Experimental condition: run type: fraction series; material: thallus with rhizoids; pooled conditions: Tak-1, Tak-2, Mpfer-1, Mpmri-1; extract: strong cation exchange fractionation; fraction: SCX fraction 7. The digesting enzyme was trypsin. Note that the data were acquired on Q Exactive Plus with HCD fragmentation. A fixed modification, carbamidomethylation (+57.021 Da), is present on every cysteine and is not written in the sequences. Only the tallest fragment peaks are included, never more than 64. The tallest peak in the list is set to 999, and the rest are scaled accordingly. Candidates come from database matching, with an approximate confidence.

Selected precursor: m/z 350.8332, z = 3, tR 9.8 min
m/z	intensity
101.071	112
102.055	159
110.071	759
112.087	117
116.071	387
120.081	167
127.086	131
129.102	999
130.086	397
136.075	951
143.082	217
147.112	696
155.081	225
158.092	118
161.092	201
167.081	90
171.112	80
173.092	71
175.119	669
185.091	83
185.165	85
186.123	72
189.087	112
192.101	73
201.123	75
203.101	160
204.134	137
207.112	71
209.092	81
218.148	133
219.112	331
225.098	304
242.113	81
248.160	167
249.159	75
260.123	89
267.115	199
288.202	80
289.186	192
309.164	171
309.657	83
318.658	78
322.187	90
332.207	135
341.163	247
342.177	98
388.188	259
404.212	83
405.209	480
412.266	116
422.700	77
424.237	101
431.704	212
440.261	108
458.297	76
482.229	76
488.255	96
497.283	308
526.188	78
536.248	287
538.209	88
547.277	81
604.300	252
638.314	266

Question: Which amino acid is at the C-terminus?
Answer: Lysine [K].

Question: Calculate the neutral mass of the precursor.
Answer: It is 1049.478 Da, since (m/z − 1.00728) × 3 gives that value.

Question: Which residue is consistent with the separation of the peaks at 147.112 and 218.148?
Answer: Peak-to-peak difference 71.036; matches alanine (A), residue mass 71.037.

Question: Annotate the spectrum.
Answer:
y1 +K: 147.112
y2 +A: 218.148
y3 +A: 289.186
y4 +D: 404.212
y6 +SF: 638.314
y7++ +H: 388.188
y8++ +S: 431.704
y9++ +T: 482.229
b2 +ST: 189.087
y1-H2O: 129.102
y1-NH3: 130.086
y2-NH3: 201.123
y8-H2O++: 422.700
a2: 161.092
Imm-H: 110.071
Imm-F: 120.081

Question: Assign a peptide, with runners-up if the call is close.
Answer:
- STSHSFDAAK	99%